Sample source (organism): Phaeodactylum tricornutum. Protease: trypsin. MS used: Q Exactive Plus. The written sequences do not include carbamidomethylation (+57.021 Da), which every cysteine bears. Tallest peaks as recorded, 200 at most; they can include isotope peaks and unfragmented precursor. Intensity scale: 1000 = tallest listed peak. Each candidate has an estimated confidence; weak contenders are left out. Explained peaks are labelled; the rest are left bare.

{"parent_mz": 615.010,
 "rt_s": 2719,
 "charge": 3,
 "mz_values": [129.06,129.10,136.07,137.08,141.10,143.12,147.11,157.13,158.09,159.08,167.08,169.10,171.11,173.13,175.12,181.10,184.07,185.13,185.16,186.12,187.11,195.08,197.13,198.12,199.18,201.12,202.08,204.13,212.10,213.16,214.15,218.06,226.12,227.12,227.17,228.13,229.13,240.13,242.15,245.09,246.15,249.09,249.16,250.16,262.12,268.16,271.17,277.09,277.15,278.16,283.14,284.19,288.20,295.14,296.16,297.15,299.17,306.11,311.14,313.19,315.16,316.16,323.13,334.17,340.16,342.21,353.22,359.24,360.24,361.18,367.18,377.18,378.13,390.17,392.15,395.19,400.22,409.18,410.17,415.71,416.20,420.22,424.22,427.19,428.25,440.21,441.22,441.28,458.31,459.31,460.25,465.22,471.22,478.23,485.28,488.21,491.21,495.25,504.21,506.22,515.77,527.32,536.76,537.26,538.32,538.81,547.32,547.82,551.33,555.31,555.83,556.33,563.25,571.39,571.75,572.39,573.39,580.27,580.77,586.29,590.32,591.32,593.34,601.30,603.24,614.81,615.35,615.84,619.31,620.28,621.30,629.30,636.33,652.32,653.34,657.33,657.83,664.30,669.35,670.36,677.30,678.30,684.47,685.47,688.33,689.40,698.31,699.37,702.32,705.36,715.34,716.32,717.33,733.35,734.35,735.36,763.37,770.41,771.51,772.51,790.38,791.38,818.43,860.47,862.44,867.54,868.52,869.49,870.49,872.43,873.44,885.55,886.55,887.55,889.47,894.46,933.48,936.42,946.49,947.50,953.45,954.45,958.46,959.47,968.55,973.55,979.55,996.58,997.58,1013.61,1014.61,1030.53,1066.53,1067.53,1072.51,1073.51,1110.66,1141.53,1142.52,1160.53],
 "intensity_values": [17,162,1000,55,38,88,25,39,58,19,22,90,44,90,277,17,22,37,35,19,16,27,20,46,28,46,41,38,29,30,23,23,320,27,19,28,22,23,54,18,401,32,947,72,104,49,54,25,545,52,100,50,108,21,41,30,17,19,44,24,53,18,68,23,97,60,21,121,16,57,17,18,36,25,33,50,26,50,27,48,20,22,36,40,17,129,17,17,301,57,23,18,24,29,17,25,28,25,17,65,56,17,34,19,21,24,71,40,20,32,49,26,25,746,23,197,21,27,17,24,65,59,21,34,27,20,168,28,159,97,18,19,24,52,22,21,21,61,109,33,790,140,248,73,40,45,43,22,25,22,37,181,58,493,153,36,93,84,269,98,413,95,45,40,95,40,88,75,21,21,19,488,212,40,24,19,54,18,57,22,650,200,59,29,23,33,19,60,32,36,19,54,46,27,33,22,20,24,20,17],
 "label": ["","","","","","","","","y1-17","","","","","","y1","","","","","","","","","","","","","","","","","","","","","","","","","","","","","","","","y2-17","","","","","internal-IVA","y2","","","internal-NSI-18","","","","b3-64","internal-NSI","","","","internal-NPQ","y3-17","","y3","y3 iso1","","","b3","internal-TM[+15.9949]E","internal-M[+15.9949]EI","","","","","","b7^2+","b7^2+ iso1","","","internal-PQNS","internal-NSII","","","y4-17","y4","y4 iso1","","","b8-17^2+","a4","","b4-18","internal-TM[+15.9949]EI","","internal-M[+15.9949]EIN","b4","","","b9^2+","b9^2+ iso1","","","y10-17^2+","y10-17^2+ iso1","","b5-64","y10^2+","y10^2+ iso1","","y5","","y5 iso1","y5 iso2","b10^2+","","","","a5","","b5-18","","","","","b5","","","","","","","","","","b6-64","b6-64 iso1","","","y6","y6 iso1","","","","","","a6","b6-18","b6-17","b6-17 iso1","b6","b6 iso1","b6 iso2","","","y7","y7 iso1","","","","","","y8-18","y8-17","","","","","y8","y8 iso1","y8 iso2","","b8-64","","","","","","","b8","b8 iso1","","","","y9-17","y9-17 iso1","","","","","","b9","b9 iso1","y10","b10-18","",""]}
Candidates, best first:
  KTM[+15.9949]EINPQNSIIVALR (confidence 99%)
Mods: oxidation on M3
Chemical formula: C79H139N23O25S
Calculated mass: 1842.0033 Da
Matched intensity: 38%
Order not shown by the fragments: K1-M3
Probably co-isolated: YLYIGCVDAR/2 at m/z 615.30, with 246.15 -> y2, 277.15 -> b2, 361.18 -> y3, 440.21 -> b3, 460.25 -> y4, 620.28 -> y5, 677.30 -> y6, 790.38 -> y7, 953.45 -> y8, 1066.53 -> y9